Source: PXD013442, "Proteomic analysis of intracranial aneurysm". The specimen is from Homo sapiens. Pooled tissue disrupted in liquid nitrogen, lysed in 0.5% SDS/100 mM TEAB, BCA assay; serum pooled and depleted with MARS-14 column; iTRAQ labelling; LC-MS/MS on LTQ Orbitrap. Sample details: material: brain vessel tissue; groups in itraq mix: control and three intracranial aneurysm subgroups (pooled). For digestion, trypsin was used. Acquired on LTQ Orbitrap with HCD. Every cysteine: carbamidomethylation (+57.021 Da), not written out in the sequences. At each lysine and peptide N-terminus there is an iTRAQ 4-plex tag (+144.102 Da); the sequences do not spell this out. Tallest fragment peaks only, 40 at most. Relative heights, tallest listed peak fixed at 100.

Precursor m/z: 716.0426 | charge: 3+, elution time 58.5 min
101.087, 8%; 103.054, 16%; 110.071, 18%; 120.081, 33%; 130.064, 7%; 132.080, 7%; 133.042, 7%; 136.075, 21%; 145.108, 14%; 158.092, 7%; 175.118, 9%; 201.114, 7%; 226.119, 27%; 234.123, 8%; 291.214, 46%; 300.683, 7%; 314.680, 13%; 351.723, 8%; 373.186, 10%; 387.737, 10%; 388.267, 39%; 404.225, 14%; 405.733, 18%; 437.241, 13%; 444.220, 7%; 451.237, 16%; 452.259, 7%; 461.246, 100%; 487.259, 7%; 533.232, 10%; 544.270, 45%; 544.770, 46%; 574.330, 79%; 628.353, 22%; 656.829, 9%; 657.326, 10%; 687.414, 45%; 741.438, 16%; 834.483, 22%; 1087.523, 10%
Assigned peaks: 175.118 -> y1 +R, 404.225 -> y4 +GAT, 461.246 -> y5 +G, 574.330 -> y6 +I, 687.414 -> y7 +I, 834.483 -> y8 +F, 628.353 -> b4, 314.680 -> b4²⁺, 741.438 -> b5 +I, 451.237 -> b6²⁺ +C, 1087.523 -> b8 +AD, 544.270 -> b8²⁺, 656.829 -> b10²⁺ +PQ, 158.092 -> y1-NH3, 444.220 -> y5-NH3, 226.119 -> internal PQ, 373.186 -> internal PQF, 120.081 -> imm. F, 133.042 -> imm. C(cam), 145.108 -> cleaved tag, 544.770 -> b8²⁺+i, 657.326 -> b10²⁺+i
Top candidate: RPTEICADPQFIIGGATR
ID confidence: high, 99%
PTMs: only the fixed ones
Precursor mass error: -2.9 ppm
Matched intensity: 68%
Backbone bonds with an ion: 10 of 17
Protein: Calpain-2 catalytic subunit (CAPN2, P17655)
Precursor neutral mass: 2145.106 Da
Residues whose order the peaks leave open: R1-E4, A7-D8, P9-Q10, G15-T17